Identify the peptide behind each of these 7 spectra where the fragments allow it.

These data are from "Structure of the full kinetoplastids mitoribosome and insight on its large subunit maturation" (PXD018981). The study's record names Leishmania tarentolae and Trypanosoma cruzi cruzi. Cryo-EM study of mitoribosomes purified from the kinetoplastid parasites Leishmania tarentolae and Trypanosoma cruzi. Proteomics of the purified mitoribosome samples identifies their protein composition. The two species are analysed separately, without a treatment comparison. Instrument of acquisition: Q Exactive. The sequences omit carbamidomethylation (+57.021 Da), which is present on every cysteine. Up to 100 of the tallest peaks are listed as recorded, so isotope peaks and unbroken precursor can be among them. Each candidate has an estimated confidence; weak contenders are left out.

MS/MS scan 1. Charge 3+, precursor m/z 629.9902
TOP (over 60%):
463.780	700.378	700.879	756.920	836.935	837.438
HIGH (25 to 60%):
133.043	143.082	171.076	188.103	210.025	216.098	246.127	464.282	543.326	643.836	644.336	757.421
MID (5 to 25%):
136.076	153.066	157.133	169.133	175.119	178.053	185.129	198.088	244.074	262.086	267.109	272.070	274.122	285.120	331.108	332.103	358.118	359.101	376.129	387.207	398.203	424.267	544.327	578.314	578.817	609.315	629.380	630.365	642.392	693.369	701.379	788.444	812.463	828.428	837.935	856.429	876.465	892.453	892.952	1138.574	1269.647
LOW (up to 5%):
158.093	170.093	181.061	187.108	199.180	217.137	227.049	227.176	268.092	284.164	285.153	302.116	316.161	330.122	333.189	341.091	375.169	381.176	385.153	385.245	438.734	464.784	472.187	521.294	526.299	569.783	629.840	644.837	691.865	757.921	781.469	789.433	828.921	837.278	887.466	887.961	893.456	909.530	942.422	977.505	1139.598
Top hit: NTCIIMNDQRVPLGTR, 99%
Observed mass: 1886.949 Da
Matched peaks: 175.119 y(1), 333.189 y(3), 543.326 y(5), 642.392 y(6), 463.780 y(8) 2+, 521.294 y(9) 2+, 578.314 y(10) 2+, 643.836 y(11) 2+, 700.378 y(12) 2+, 756.920 y(13) 2+, 836.935 y(14) 2+, 887.466 y(15) 2+, 216.098 b(2), 376.129 b(3), 158.093 y(1)-NH3, 316.161 y(3)-NH3, 526.299 y(5)-NH3, 781.469 y(7)-NH3, 909.530 y(8)-NH3, 1269.647 y(11)-NH3, 691.865 y(12)-NH3 2+, 828.428 y(14)-NH3 2+, 198.088 b(2)-H2O, 358.118 b(3)-H2O, 359.101 b(3)-NH3, 472.187 b(4)-NH3, 188.103 a(2), 199.180 internal II-CO, 227.176 internal II, 244.074 internal TC-H2O, 246.127 internal CI-CO, 262.086 internal TC, 274.122 internal CI, 375.169 internal TCI, 387.207 internal CII, 133.043 imm. C(cam), 464.282 y(8) 2+ M+1, 464.784 y(8) 2+ M+2, 544.327 y(5) M+1, 578.817 y(10) 2+ M+1, 644.336 y(11) 2+ M+1, 644.837 y(11) 2+ M+2, 700.879 y(12) 2+ M+1, 701.379 y(12) 2+ M+2, 757.421 y(13) 2+ M+1, 757.921 y(13) 2+ M+2, 828.921 y(14)-NH3 2+ M+1, 837.438 y(14) 2+ M+1, 837.935 y(14) 2+ M+2, 887.961 y(15) 2+ M+1

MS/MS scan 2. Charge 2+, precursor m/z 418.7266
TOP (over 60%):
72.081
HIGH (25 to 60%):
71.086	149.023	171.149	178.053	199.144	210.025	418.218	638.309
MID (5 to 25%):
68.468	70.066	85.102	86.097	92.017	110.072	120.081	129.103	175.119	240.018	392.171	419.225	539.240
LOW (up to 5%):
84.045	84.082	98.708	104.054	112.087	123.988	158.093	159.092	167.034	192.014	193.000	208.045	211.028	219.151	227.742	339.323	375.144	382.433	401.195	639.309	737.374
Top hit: VVVFCGR, 99%
Observed mass: 835.439 Da
Matched peaks: 175.119 y(1), 392.171 y(3), 539.240 y(4), 638.309 y(5), 737.374 y(6), 199.144 b(2), 158.093 y(1)-NH3, 375.144 y(3)-NH3, 171.149 a(2), 72.081 imm. V, 112.087 imm. R-NH3, 120.081 imm. F, 639.309 y(5) M+1

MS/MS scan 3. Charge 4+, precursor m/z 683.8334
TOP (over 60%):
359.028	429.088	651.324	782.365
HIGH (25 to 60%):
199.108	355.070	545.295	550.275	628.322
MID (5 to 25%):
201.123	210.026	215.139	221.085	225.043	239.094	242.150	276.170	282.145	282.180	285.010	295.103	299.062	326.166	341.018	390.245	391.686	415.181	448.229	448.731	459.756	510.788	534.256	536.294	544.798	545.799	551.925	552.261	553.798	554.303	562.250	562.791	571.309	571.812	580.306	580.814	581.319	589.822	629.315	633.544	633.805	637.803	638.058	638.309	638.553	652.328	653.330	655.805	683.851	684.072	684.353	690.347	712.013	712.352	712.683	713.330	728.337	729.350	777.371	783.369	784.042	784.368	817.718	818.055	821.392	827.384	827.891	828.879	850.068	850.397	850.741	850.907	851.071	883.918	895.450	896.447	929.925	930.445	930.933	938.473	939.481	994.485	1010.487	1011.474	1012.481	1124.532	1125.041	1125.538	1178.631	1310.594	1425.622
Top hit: LAPTSDFKATFKDWNDLMTCSKR, 99%
Observed mass: 2731.304 Da
Matched peaks: 390.245 y(3), 550.275 y(4), 651.324 y(5), 326.166 y(5) 2+, 782.365 y(6), 391.686 y(6) 2+, 895.450 y(7), 448.229 y(7) 2+, 1010.487 y(8), 1124.532 y(9), 1310.594 y(10), 655.805 y(10) 2+, 1425.622 y(11), 777.371 y(12) 2+, 784.042 y(19) 3+, 817.718 y(20) 3+, 850.068 y(21) 3+, 637.803 y(21) 4+, 282.180 b(3), 448.731 y(7) 2+ M+1, 638.058 y(21) 4+ M+1, 638.309 y(21) 4+ M+2, 638.553 y(21) 4+ M+3, 652.328 y(5) M+1, 653.330 y(5) M+2, 783.369 y(6) M+1, 784.368 y(19) 3+ M+1, 818.055 y(20) 3+ M+1, 850.397 y(21) 3+ M+1, 850.741 y(21) 3+ M+2, 851.071 y(21) 3+ M+3, 896.447 y(7) M+1, 1011.474 y(8) M+1, 1012.481 y(8) M+2, 1125.538 y(9) M+1

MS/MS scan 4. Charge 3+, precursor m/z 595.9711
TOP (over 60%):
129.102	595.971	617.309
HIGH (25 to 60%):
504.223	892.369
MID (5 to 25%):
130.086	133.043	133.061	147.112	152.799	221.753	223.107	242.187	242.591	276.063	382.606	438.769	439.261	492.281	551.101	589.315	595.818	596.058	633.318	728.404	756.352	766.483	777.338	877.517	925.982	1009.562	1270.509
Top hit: RMESLCDQSYKLKK, 99%
Observed mass: 1784.891 Da
Matched peaks: 147.112 y(1), 766.483 y(6), 1009.562 y(8), 504.223 b(4), 617.309 b(5), 777.338 b(6), 892.369 b(7), 1270.509 b(10), 756.352 b(12) 2+, 129.102 y(1)-H2O, 130.086 y(1)-NH3, 877.517 y(7)-NH3, 438.769 y(7)-H2O 2+, 439.261 y(7)-NH3 2+, 589.315 a(5), 595.971 prec 3+, 242.187 internal KL, 276.063 internal CD, 492.281 internal SYKL, 133.043 imm. C(cam)

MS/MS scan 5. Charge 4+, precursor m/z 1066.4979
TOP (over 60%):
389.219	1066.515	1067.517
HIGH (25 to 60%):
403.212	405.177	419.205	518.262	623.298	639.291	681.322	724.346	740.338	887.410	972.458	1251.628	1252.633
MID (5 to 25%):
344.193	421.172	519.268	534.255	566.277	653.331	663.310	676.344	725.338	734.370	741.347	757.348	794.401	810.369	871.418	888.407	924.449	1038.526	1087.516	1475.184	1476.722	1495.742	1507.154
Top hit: none found
Observed mass: 4261.962 Da

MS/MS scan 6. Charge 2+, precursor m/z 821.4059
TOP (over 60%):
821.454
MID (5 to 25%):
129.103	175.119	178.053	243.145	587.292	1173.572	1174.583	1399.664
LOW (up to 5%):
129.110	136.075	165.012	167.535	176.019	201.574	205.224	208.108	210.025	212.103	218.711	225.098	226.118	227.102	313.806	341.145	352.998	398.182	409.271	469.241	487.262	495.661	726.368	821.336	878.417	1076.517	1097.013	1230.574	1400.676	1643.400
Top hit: no peptide assigned
Observed mass: 1640.797 Da

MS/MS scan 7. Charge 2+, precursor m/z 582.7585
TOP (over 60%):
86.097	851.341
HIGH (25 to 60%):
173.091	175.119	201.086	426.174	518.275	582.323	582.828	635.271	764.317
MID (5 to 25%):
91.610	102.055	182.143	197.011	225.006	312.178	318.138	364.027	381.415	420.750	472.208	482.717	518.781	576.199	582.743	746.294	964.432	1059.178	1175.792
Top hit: EAISEYCHR, 99%
Observed mass: 1163.502 Da
Matched peaks: 175.119 y(1), 312.178 y(2), 472.208 y(3), 635.271 y(4), 318.138 y(4) 2+, 764.317 y(5), 851.341 y(6), 426.174 y(6) 2+, 964.432 y(7), 482.717 y(7) 2+, 201.086 b(2), 746.294 y(5)-H2O, 102.055 a(1), 173.091 a(2), 86.097 imm. L/I